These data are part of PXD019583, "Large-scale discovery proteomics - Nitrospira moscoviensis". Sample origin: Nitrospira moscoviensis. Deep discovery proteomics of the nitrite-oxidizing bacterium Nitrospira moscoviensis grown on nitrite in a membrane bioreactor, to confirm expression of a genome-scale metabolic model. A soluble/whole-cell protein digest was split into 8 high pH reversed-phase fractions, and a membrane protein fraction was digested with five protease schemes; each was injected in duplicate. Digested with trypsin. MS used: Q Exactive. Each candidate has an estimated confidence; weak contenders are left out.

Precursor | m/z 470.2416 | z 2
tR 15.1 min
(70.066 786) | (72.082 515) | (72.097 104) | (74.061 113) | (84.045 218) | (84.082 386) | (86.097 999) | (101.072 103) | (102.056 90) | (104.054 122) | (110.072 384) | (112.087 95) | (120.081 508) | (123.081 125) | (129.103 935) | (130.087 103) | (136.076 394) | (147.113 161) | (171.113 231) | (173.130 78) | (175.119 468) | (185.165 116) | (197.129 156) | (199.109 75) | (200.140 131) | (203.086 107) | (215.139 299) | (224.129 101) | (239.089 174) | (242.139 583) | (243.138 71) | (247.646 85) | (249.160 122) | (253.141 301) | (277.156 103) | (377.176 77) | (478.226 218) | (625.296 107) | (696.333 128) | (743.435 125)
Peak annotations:
  72.082 V immonium
  74.061 T immonium
  84.045 Q-NH3 immonium
  101.072 Q immonium
  104.054 M immonium
  112.087 R-NH3 immonium
  120.081 F immonium
  175.119 y1
  203.086 b2
ID: MAVTSFQR [0.90]
Theoretical neutral mass: 938.4644 Da; Mass error: +4.5 ppm; Matched intensity: 22%; Bond coverage: 2 of 7; Protein match: Putative Glycogen debranching enzyme (NITMOv2_0997, A0A0K2G9A0); Organism: Nitrospira moscoviensis; Precursor neutral mass: 938.469 Da; Order taken from the database: M1-A2, V3-Q7